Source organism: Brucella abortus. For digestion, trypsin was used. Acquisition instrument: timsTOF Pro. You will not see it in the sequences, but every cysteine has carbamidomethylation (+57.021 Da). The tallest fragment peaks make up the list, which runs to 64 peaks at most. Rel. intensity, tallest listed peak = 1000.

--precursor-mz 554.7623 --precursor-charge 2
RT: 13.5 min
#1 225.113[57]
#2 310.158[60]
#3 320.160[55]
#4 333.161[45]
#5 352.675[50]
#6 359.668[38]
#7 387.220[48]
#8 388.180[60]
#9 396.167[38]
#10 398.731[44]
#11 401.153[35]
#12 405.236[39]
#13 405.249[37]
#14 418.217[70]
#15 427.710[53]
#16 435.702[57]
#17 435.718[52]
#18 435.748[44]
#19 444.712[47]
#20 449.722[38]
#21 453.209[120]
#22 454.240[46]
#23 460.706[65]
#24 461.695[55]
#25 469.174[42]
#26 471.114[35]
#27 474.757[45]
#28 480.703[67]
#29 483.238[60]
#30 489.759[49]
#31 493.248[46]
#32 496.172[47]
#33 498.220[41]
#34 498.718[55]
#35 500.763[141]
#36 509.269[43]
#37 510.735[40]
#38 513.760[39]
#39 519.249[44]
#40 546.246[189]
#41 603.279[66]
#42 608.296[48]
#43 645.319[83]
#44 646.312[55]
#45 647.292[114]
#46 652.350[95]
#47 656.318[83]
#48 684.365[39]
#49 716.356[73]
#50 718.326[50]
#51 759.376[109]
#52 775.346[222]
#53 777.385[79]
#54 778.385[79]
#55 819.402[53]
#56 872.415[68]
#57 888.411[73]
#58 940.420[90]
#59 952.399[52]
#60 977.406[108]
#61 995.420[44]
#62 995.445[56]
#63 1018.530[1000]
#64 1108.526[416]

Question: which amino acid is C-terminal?
R (arginine).

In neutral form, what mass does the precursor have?
1107.510 Da, found by subtracting 1.00728 from the m/z and multiplying the difference by 2.

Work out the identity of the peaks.
ion	m/z
y3	453.209
y5	647.292
y6	718.326
y6^2	359.668
y7	775.346
y7^2	388.180
y9	995.445
y9^2	498.220
b6	519.249
b7	656.318
y8-H2O^2	460.706
y9-H2O	977.406
precursor-NH3^2	546.246

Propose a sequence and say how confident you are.
LGYGAGHYDR, 99%

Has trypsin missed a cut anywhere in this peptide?
None were missed.

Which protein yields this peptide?
5-formyltetrahydrofolate cyclo-ligase (BruAb1_1708, Q57BF7), residues 138 to 147.